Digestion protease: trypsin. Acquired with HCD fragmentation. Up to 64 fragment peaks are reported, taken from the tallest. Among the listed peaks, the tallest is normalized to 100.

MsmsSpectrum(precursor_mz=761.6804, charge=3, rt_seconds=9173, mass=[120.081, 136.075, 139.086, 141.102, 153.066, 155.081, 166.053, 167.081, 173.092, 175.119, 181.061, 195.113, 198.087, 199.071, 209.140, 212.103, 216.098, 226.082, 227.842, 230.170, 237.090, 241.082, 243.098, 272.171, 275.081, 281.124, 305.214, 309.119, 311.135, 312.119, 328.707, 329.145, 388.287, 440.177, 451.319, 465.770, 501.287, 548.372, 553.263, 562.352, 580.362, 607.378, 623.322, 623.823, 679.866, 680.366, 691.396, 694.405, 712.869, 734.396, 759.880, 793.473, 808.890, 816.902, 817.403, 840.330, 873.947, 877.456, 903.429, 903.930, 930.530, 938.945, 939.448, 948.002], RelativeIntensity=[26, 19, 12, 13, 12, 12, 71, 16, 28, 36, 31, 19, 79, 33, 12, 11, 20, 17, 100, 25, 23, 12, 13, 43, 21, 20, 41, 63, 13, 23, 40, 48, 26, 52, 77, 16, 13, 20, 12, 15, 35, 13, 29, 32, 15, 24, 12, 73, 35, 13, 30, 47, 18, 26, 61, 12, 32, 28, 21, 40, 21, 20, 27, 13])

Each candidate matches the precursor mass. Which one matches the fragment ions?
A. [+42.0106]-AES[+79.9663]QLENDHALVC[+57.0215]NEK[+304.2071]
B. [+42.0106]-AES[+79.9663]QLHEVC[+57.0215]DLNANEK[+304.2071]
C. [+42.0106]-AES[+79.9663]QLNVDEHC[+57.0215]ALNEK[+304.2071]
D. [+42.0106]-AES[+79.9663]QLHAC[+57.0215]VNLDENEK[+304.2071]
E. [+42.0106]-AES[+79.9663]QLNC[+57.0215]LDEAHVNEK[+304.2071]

E
Looking at matched b and y ions, we get 5 for A, 5 for B, 6 for C, 5 for D and 12 for E.

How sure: very high, 99%
Explained peaks: 451.319: y1 +K[+304.2071] | 580.362: y2 +E | 694.405: y3 +N | 793.473: y4 +V | 930.530: y5 +H | 465.770: y5²⁺ | 501.287: y6²⁺ +A | 623.322: y8²⁺ +DE | 679.866: y9²⁺ +L | 759.880: y10²⁺ +C[+57.0215] | 816.902: y11²⁺ +N | 243.098: b2 +[+42.0106]-AE | 562.352: y2-H2O | 312.119: b3-H3PO4 | 440.177: b4-H3PO4 | 553.263: b5-H3PO4 | 305.214: intact tag | 623.823: y8²⁺ M+1 | 680.366: y9²⁺ M+1